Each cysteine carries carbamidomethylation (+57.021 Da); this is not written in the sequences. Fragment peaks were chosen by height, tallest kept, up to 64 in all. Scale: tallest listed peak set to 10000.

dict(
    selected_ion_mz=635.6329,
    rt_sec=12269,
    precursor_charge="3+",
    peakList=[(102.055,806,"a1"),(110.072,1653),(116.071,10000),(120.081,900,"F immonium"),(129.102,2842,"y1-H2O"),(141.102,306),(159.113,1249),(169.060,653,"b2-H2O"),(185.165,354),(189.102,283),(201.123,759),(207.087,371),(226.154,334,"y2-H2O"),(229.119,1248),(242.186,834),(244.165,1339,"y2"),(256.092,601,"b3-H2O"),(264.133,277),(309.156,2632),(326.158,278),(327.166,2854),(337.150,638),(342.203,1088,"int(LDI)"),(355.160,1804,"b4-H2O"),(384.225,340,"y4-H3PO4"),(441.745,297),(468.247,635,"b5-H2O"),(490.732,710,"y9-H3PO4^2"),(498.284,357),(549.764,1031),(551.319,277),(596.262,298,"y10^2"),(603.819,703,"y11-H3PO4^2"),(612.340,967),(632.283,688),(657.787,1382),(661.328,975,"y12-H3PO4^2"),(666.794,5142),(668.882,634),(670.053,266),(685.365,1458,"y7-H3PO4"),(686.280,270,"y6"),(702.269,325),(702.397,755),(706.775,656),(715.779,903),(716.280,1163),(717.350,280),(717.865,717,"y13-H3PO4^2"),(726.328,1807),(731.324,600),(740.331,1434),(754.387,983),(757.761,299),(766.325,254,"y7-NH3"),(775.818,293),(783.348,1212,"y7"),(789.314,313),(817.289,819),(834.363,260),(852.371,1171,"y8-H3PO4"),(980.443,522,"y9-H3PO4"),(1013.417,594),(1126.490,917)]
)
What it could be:
1. EGSVLDILKS(ph)PGFAS(ph)PK (secure, 99%)
Modifications: phosphorylation on S10 and phosphorylation on S15 | Theoretical neutral mass: 1903.8734 Da | Precursor mass error: +1.8 ppm | Bond coverage: 4 of 16 | Protein: Nuclear pore complex protein Nup153 (NUP153, P49790) | Position in protein: 605-621 | Species: Homo sapiens

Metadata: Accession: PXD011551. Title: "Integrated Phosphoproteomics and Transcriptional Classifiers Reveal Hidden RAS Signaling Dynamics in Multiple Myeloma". The sample material stems from Homo sapiens. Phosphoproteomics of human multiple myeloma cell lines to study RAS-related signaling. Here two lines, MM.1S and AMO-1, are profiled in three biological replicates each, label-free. The digestion used trypsin. Instrument and fragmentation method: Q Exactive Plus, HCD.